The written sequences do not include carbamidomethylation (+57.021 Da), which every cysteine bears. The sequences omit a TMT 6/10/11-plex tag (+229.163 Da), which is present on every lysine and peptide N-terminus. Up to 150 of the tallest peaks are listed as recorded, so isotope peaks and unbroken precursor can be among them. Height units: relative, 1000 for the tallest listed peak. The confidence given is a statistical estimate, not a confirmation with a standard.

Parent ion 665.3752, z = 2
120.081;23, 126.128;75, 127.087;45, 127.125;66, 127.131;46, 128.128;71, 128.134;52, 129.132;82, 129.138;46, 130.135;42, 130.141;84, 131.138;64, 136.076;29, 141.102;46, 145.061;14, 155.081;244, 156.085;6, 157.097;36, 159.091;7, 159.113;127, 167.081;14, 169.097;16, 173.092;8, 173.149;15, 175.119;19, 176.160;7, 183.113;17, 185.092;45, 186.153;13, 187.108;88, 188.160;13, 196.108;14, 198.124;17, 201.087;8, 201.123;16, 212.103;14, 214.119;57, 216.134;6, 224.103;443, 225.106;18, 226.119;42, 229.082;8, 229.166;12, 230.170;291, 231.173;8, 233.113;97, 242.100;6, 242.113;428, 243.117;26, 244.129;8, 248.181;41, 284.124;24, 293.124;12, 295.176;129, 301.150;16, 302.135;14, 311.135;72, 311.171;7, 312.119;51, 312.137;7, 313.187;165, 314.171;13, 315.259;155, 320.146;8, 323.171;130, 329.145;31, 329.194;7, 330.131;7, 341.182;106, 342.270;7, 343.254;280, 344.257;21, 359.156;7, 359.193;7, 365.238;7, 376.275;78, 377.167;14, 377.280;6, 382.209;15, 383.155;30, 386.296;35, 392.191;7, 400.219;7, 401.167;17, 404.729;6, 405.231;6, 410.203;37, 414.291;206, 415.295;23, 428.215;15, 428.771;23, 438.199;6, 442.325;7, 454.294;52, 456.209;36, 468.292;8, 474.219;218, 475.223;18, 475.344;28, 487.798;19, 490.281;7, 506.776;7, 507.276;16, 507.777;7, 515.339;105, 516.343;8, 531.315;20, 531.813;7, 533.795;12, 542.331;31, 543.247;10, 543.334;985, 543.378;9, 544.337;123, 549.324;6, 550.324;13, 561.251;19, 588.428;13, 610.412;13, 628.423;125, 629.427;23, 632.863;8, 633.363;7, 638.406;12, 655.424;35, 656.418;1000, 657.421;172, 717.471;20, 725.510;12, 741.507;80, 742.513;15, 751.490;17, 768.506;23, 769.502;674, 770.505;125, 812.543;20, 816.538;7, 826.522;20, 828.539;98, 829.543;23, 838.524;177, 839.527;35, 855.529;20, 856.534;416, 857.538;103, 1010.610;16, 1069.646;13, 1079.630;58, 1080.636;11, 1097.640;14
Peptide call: IAELLSPGSVD (almost certain)
Modified residues: only the fixed ones | Monoisotopic mass: 1328.7390 Da | Mass error: -2.4 ppm | Bond coverage: 9 of 10 | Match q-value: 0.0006 | Protein: Serpin B6 (SERPINB6, P35237) | Location: 146-156 | Observed mass: 1328.736 Da
Peak identities:
m/z 126.13: reporter ion
m/z 127.09: PG-CO internal
m/z 127.13: reporter ion
m/z 127.13: reporter ion
m/z 128.13: reporter ion
m/z 128.13: reporter ion
m/z 129.13: reporter ion
m/z 129.14: reporter ion
m/z 130.14: reporter ion
m/z 130.14: reporter ion
m/z 131.14: reporter ion
m/z 145.06: GS internal
m/z 155.08: PG internal
m/z 156.09: PG internal iso1
m/z 157.10: SP-CO internal
m/z 159.11: SV-CO internal
m/z 167.08: SP-H2O internal
m/z 169.10: SV-H2O internal
m/z 173.09: AE-CO internal
m/z 183.11: LS-H2O internal
m/z 185.09: SP internal
m/z 187.11: SV internal
m/z 201.09: AE internal
m/z 201.12: LS internal
m/z 224.10: SPG-H2O internal
m/z 225.11: SPG-H2O internal iso1
m/z 226.12: GSV-H2O internal
m/z 230.17: whole tag
m/z 231.17: whole tag iso1
m/z 233.11: y2
m/z 242.11: SPG internal
m/z 243.12: SPG internal iso1
m/z 244.13: GSV internal
m/z 302.14: y3-H2O
m/z 314.17: AEL internal
m/z 315.26: a1
m/z 320.15: y3
m/z 329.15: SPGS internal
m/z 341.18: PGSV internal
m/z 343.25: b1
m/z 344.26: b1 iso1
m/z 359.16: y4-H2O
m/z 377.17: y4
m/z 386.30: a2
m/z 414.29: b2
m/z 415.30: b2 iso1
m/z 456.21: y5-H2O
m/z 474.22: y5
m/z 475.22: y5 iso1
m/z 515.34: a3
m/z 516.34: a3 iso1
m/z 543.33: b3
m/z 544.34: b3 iso1
m/z 561.25: y6
m/z 628.42: a4
m/z 629.43: a4 iso1
m/z 638.41: b4-H2O
m/z 656.42: b4
m/z 657.42: b4 iso1
m/z 741.51: a5
m/z 742.51: a5 iso1
m/z 751.49: b5-H2O
m/z 769.50: b5
m/z 770.51: b5 iso1
m/z 828.54: a6
m/z 829.54: a6 iso1
m/z 838.52: b6-H2O
m/z 839.53: b6-H2O iso1
m/z 856.53: b6
m/z 857.54: b6 iso1
m/z 1010.61: b8
m/z 1069.65: a9
m/z 1079.63: b9-H2O
m/z 1080.64: b9-H2O iso1
m/z 1097.64: b9

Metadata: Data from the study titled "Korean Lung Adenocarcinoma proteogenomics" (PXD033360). Sample organism: Homo sapiens. Sample details: material: lung tissue; clinical group: never-smoker lung adenocarcinoma without EGFR or ALK alteration; extract: tryptic peptides, high-pH reversed-phase fraction, global proteome; fraction: 3. Protein digestion was performed with trypsin. Tandem mass spectra were obtained on Q Exactive by means of HCD fragmentation.